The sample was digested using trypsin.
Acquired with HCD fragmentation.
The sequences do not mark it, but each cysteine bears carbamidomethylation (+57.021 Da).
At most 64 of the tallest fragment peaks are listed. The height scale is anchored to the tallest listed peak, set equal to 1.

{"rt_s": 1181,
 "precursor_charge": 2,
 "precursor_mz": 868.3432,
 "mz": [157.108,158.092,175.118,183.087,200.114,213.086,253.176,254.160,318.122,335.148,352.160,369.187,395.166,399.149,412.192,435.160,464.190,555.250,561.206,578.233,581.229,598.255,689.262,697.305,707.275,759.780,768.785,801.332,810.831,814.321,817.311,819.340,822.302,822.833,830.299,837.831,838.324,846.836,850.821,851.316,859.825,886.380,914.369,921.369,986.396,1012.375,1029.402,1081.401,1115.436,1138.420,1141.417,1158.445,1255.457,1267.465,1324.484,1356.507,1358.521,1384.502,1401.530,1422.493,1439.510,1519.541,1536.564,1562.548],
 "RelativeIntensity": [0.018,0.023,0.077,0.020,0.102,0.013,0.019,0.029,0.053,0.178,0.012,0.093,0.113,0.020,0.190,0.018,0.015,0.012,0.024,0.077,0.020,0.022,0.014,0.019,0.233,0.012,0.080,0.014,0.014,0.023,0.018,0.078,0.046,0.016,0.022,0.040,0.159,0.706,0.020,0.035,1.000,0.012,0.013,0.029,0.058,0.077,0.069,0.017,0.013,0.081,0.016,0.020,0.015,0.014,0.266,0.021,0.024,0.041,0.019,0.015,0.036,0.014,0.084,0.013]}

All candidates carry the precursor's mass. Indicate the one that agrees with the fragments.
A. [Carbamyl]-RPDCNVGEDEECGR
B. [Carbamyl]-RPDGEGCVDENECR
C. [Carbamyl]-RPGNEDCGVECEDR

(B)

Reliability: confident, 99%
Assignments:
859.83  precursor-NH3++
1324.48  y11+
707.28  y5+
412.19  b3+
335.15  y2+
395.17  b3-NH3+
200.11  b1+
1536.56  y13+
1138.42  y9+
768.79  y13++
1012.38  b9-NH3+
578.23  y4+
175.12  y1+
1029.40  b9+
318.12  y2-NH3+
822.30  y6+
1384.50  b12-NH3+
1439.51  y12+
921.37  y7+
561.21  y4-NH3+
158.09  y1-NH3+
598.26  b5+
1158.45  b10+
581.23  b5-NH3+
399.15  b7-H2O++
1401.53  b12+
157.11  y1-H2O+
1081.40  y8+
1141.42  b10-NH3+
464.19  y3+
1422.49  y12-NH3+
1255.46  b11-NH3+
1267.47  y10+
689.26  y5-H2O+
1519.54  y13-NH3+
914.37  b8+
213.09  int. PD
886.38  a8+
759.78  y13-H2O++